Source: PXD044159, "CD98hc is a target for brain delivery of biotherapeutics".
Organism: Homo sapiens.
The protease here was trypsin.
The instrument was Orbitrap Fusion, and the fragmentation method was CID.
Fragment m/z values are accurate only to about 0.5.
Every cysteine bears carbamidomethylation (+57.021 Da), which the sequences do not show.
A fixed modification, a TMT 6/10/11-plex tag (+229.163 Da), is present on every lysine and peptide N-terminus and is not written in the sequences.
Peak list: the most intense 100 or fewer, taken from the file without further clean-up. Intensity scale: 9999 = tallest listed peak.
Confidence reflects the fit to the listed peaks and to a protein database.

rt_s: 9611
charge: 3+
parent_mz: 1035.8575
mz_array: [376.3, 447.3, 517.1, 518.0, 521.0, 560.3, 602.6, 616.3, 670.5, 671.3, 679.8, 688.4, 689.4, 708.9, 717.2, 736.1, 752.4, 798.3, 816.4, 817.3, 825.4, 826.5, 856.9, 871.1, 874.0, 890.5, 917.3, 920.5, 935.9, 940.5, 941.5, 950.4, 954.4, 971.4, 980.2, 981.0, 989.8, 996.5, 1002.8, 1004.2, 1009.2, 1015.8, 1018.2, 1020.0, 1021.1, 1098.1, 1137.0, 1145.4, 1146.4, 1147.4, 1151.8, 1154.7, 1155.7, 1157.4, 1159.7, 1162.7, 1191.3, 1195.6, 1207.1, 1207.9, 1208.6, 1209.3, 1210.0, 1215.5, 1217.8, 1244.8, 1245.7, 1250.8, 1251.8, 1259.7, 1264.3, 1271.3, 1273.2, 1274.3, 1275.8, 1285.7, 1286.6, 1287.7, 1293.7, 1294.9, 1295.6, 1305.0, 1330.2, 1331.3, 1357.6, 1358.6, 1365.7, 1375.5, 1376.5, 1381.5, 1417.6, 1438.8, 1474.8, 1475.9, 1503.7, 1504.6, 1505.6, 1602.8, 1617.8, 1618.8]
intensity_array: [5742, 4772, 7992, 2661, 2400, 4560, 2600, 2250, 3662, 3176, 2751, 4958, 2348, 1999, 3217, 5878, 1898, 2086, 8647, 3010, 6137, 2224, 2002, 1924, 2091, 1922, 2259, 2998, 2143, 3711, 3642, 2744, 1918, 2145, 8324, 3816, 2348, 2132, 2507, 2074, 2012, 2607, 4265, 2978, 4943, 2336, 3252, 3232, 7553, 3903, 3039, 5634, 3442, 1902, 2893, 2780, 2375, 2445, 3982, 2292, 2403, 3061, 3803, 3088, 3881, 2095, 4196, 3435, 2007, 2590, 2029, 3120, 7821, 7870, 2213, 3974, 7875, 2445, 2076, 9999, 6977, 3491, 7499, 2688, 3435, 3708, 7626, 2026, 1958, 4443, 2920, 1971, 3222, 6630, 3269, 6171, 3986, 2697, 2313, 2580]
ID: DGDVTVTN(deam)DGATILSMMDVDHQIAK (80%); alternatively DGDVTVTNDGATILSMMDVDHQ(deam)IAK (5%)
These differ only in where the modification sits.
Protein match: T-complex protein 1 subunit epsilon (CCT5, P48643)
Protein positions: 65-89
Neutral mass: 3104.551 Da
What each peak is for the first candidate:
376.3 → y1
447.3 → y2
517.1 → b3
518.0 → b3 isotope
560.3 → y3
616.3 → b4
679.8 → b12-H2O++
688.4 → y4
689.4 → y4 isotope
708.9 → y10++
717.2 → b5
752.4 → y11++
798.3 → b6-H2O
816.4 → b6
817.3 → b6 isotope
825.4 → y5
826.5 → y5 isotope
917.3 → b7
940.5 → y6
980.2 → y16++
1145.4 → y19++
1154.7 → y8
1155.7 → y8 isotope
1195.6 → y20++
1210.0 → b21++
1245.7 → y21++
1285.7 → y9
1294.9 → y22++
1330.2 → b23++
1365.7 → b24++
1381.5 → y24++
1503.7 → y11
1602.8 → b14